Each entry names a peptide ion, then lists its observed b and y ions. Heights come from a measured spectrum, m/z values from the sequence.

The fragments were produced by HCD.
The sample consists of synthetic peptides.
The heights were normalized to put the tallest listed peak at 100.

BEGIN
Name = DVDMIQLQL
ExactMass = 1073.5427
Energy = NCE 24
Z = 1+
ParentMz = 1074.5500
943.455[35] <b8>
860.455[2] <y7>
815.397[100] <b7>
745.428[2] <y6>
702.313[53] <b6>
614.387[6] <y5>
574.254[52] <b5>
501.303[33] <y4>
461.170[38] <b4>
373.245[4] <y3>
330.130[11] <b3>
260.160[7] <y2>
END

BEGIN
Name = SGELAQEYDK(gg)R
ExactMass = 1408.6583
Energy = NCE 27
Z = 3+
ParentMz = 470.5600
1136.569[1] <y8>
1023.485[19] <y7>
952.448[25] <y6>
878.389[2] <b8>
824.390[98] <y5>
715.326[10] <b7>
695.347[100] <y4>
661.820[20] <y10^2>
633.310[18] <y9^2>
586.283[11] <b6>
568.788[44] <y8^2>
532.284[85] <y3>
512.246[61] <y7^2>
476.728[29] <y6^2>
458.225[31] <b5>
417.257[84] <y2>
412.698[4] <y5^2>
387.187[30] <b4>
348.177[21] <y4^2>
274.103[100] <b3>
266.646[4] <y3^2>
209.132[7] <y2^2>
175.119[15] <y1>
145.061[71] <b2>
END

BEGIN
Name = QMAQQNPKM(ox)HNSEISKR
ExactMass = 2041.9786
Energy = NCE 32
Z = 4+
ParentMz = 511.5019
1117.542[6] <y9>
970.506[9] <y8>
833.448[28] <y7>
792.899[18] <y13^2>
728.870[32] <y12^2>
719.405[88] <y6>
671.848[88] <y11^2>
638.981[12] <y16^3>
632.373[51] <y5>
623.322[18] <y10^2>
595.300[100] <y15^3>
571.621[20] <y14^3>
559.275[17] <y9^2>
528.935[32] <y13^3>
503.330[78] <y4>
486.249[22] <y12^3>
485.757[17] <y8^2>
459.202[5] <b4>
448.235[26] <y11^3>
417.227[26] <y7^2>
390.246[71] <y3>
360.206[8] <y6^2>
331.143[14] <b3>
303.214[6] <y2>
260.106[6] <b2>
252.169[15] <y4^2>
195.627[5] <y3^2>
175.119[49] <y1>
END

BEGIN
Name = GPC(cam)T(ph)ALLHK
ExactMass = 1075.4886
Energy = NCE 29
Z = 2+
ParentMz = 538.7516
930.390[17] <b8>
922.422[48] <y7>
793.331[7] <b7>
762.391[24] <y6>
680.247[7] <b6>
581.377[89] <y5>
567.163[5] <b5>
510.340[63] <y4>
510.241[76] <y8^2>
496.126[6] <b4>
465.699[9] <b8^2>
461.714[12] <y7^2>
397.256[58] <y3>
315.112[81] <b3>
284.172[100] <y2>
155.081[64] <b2>
147.113[77] <y1>
END

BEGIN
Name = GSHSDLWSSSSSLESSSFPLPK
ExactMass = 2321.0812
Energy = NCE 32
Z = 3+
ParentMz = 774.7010
1365.690[2] <y13>
1278.658[4] <y12>
1218.502[5] <b12>
1191.626[6] <y11>
1104.594[9] <y10>
1089.521[1] <y20^2>
1044.438[4] <b10>
991.509[36] <y9>
957.406[6] <b9>
870.374[12] <b8>
862.467[41] <y8>
783.342[21] <b7>
775.435[100] <y7>
730.818[2] <b14^2>
688.403[13] <y6>
666.297[4] <b13^2>
601.371[9] <y5>
597.263[20] <b6>
522.723[2] <b10^2>
496.258[1] <y9^2>
484.179[7] <b5>
479.207[3] <b9^2>
454.302[43] <y4>
435.691[5] <b8^2>
392.175[4] <b7^2>
369.152[3] <b4>
357.250[4] <y3>
282.120[3] <b3>
244.166[66] <y2>
147.113[10] <y1>
END

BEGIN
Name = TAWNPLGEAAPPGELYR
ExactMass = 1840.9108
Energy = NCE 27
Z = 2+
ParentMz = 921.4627
1483.754[6] <y14>
1369.711[48] <y13>
1272.658[6] <y12>
1159.574[29] <y11>
1102.553[11] <y10>
1011.489[12] <b10>
973.510[24] <y9>
940.452[5] <b9>
902.473[25] <y8>
869.415[5] <b8>
835.420[3] <y15^2>
831.436[100] <y7>
742.381[5] <y14^2>
740.373[2] <b7>
734.383[6] <y6>
685.359[25] <y13^2>
683.351[4] <b6>
637.330[2] <y5>
570.267[3] <b5>
473.214[15] <b4>
451.266[3] <y3>
359.171[9] <b3>
338.182[2] <y2>
175.119[2] <y1>
173.092[3] <b2>
END

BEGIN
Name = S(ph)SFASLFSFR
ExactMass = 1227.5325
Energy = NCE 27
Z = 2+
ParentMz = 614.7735
1061.542[2] <y9>
974.509[8] <y8>
827.441[100] <y7>
756.404[65] <y6>
669.372[23] <y5>
556.288[35] <y4>
487.758[3] <y8^2>
473.143[3] <b4>
409.219[17] <y3>
402.106[30] <b3>
322.187[4] <y2>
255.038[2] <b2>
175.119[4] <y1>
END

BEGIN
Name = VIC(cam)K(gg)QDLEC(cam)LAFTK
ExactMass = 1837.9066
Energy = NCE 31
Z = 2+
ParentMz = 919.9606
1626.761[16] <y12>
1466.731[22] <y11>
1444.692[6] <b11>
1224.593[67] <y10>
1100.541[8] <b8>
1096.534[76] <y9>
981.507[33] <y8>
971.498[6] <b7>
870.426[22] <y13^2>
868.423[45] <y7>
858.414[11] <b6>
813.884[100] <y12^2>
796.384[8] <b12^2>
743.387[9] <b5>
739.381[49] <y6>
733.869[15] <y11^2>
615.328[17] <b4>
579.350[17] <y5>
466.266[51] <y4>
395.229[71] <y3>
373.190[32] <b3>
248.160[57] <y2>
213.160[24] <b2>
147.113[23] <y1>
END

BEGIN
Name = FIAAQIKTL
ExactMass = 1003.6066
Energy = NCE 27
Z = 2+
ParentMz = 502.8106
873.519[3] <b8>
857.545[6] <y8>
744.461[100] <y7>
673.424[20] <y6>
644.377[4] <b6>
602.387[10] <y5>
531.293[5] <b5>
474.329[12] <y4>
429.276[2] <y8^2>
403.234[3] <b4>
372.734[1] <y7^2>
361.245[20] <y3>
332.197[16] <b3>
301.697[1] <y5^2>
261.160[46] <b2>
132.102[4] <y1>
END

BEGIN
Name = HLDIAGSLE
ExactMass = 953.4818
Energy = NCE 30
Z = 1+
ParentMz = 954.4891
807.436[24] <b8>
694.352[45] <b7>
607.320[27] <b6>
550.298[68] <b5>
479.261[68] <b4>
476.235[11] <y5>
405.198[8] <y4>
366.177[100] <b3>
261.145[6] <y2>
251.150[74] <b2>
END

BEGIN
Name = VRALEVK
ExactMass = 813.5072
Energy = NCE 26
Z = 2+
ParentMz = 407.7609
715.446[11] <y6>
668.409[44] <b6>
569.341[100] <b5>
559.345[38] <y5>
488.308[27] <y4>
440.298[9] <b4>
375.224[5] <y3>
358.227[7] <y6^2>
327.214[2] <b3>
285.174[4] <b5^2>
256.177[5] <b2>
246.181[25] <y2>
147.113[100] <y1>
END